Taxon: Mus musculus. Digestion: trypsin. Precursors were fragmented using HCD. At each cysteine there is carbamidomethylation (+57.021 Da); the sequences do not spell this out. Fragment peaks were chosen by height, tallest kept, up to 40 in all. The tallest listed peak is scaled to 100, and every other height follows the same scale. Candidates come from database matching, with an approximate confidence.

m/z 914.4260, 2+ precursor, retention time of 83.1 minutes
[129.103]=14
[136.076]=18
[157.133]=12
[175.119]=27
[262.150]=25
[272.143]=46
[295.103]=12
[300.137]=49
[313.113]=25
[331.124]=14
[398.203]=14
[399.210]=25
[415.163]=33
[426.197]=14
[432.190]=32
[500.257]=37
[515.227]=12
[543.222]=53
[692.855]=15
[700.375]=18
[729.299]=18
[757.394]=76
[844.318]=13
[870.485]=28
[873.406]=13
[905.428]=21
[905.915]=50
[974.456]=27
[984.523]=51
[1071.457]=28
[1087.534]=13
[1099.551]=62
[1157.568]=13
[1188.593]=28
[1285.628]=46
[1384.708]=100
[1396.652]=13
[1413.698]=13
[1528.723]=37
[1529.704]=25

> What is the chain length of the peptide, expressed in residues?
It contains 15 residues.

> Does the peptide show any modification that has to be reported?
Yes, an acetaldehyde adduct on the N-terminus.

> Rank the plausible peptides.
1. [+26.0157]-ICDQWDNLGSLTHSR (85%)
2. other (15%)

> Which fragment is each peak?
175.119 is y1, 262.150 is y2, 399.210 is y3, 500.257 is y4, 700.375 is y6, 757.394 is y7, 870.485 is y8, 984.523 is y9, 1099.551 is y10, 1285.628 is y11, 1413.698 is y12, 1528.723 is y13, 300.137 is b2, 415.163 is b3, 543.222 is b4, 729.299 is b5, 1071.457 is b8, 1396.652 is y12-17, 272.143 is a2, 515.227 is a4, 905.428 is p-18^2+, 905.915 is p-17^2+

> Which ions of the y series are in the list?
y1, y2, y3, y4, y6, y7, y8, y9, y10, y11, y12 and y13.

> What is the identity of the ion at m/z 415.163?
The signal at m/z 415.163 corresponds to b3, namely the first 3 residues (ICD), charge 1+.